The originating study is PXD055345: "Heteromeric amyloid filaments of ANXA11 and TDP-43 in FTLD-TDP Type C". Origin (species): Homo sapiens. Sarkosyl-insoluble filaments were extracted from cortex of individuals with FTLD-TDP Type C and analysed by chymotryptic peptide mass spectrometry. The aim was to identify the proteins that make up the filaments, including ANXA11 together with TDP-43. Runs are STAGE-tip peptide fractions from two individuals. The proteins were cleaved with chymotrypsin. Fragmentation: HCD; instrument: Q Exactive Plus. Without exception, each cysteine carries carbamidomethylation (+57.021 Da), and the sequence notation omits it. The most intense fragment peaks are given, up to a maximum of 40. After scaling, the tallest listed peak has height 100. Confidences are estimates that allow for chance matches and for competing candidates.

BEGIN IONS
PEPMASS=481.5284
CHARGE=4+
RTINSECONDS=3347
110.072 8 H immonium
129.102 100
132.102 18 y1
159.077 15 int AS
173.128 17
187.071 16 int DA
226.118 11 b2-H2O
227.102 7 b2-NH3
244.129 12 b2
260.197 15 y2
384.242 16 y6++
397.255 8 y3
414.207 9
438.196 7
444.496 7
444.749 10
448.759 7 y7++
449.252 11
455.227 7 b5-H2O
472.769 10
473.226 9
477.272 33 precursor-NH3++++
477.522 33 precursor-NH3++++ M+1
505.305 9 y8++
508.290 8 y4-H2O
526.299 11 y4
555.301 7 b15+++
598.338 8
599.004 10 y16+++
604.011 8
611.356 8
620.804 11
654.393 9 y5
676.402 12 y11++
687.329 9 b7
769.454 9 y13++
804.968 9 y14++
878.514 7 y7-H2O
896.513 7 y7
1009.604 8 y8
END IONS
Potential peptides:
#1 KDAASVDKVLELKEHKL [very high]
PTMs: none
Chemical formula: C85H147N23O27
Monoisotopic mass: 1922.0837 Da
Error: +0.4 ppm
Explained intensity: 60%
Bonds covered: 14 of 16
Protein: Heterogeneous nuclear ribonucleoprotein D-like (HNRNPDL, O14979)
Location: 197-213
Neutral mass: 1922.084 Da
Order taken from the database: S5-V6, K8-V9